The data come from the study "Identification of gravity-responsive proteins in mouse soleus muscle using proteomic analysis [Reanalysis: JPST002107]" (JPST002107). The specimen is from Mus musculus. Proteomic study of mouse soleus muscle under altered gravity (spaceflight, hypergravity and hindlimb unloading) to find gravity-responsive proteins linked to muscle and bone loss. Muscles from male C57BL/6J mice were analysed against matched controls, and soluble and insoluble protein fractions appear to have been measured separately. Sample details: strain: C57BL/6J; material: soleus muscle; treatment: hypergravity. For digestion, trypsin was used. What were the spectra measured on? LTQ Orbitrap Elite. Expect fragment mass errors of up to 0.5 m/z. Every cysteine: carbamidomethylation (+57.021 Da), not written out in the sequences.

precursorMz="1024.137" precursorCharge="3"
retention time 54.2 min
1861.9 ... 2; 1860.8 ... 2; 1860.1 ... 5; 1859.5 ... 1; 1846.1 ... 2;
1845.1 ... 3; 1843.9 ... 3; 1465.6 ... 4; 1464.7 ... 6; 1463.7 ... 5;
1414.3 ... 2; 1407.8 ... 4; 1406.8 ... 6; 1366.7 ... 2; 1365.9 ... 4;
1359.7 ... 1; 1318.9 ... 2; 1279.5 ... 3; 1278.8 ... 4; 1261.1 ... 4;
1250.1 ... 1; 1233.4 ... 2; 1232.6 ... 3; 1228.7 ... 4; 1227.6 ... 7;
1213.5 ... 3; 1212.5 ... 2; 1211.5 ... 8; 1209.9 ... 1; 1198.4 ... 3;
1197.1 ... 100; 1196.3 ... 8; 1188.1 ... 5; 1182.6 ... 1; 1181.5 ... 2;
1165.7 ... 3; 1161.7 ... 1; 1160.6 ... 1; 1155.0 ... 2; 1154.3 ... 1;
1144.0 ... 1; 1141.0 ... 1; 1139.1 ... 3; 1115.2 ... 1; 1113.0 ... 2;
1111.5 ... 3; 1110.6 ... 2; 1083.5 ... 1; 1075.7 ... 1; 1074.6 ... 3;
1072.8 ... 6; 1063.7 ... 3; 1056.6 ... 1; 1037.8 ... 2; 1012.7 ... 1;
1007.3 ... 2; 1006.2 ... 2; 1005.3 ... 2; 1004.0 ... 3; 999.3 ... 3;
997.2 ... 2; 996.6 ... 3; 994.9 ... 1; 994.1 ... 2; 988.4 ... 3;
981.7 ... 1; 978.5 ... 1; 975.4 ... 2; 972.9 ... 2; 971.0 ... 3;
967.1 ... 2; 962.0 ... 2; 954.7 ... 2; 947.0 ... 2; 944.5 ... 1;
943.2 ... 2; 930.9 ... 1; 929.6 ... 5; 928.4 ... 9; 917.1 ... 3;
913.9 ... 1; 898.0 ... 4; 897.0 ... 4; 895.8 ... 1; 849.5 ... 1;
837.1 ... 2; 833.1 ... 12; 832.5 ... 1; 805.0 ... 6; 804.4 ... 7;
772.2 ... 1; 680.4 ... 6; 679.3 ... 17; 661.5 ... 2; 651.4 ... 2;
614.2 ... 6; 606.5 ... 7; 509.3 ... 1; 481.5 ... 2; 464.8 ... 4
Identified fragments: 606.5 y13²⁺, 614.2 y6, 679.3 b8, 680.4 b8 M+1, 804.4 y17²⁺, 833.1 y18²⁺, 897.0 y19²⁺, 928.4 y10, 929.6 y10 M+1, 1074.6 b12, 1075.7 b12 M+1, 1111.5 y23²⁺, 1196.3 y25²⁺, 1211.5 y13, 1212.5 y13 M+1, 1278.8 b14, 1365.9 y29²⁺, 1406.8 b15, 1407.8 b15 M+1, 1463.7 b16
Best candidate: GLP(+15.99)GPP(+15.99)GAP(+15.99)GPQGFQGPP(+15.99)GEPGEP(+15.99)GGSGPMGPR (long shot, 30%)